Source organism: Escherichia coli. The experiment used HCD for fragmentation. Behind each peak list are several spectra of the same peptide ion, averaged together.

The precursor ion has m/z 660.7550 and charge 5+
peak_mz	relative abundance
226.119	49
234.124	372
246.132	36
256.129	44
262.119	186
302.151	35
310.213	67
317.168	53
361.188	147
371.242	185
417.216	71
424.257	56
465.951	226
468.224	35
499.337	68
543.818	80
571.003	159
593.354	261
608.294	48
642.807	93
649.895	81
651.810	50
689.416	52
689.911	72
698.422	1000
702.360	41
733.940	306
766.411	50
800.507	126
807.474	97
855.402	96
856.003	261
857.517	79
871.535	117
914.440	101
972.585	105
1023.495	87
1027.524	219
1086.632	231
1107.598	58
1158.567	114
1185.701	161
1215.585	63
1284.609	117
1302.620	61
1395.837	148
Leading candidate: NFVLSHTDLMGSVSTPFAPIVNTATSLKPVR
Match probability: 99%
Other possibilities: none close
Mods: none | Formula: C148H239N39O44S | Theoretical neutral mass: 3298.7384 Da | Explained intensity: 90% | Bonds covered: 19 of 30 | Protein's organism: Escherichia coli | Residues the ladder does not order: N1-F2, L4-D8, V13-T15, T25-L27, P29-R31
Fragment assignments:
371.242,y3
499.337,y4
800.507,y7
871.535,y8
972.585,y9
1086.632,y10
543.818,y10^2
1185.701,y11
593.354,y11^2
649.895,y12^2
1395.837,y13
698.422,y13^2
465.951,y13^3
733.940,y14^2
807.474,y15^2
856.003,y16^2
571.003,y16^3
262.119,b2
361.188,b3
914.440,b8
1027.524,b9
1158.567,b10
1215.585,b11
608.294,b11^2
1302.620,b12
651.810,b12^2
689.416,y13-H2O^2
689.911,y13-NH3^2
1284.609,b12-H2O
642.807,b12-H2O^2
234.124,a2
302.151,int(LMG)
310.213,int(PIV)
417.216,int(TPFA)
424.257,int(PIVN)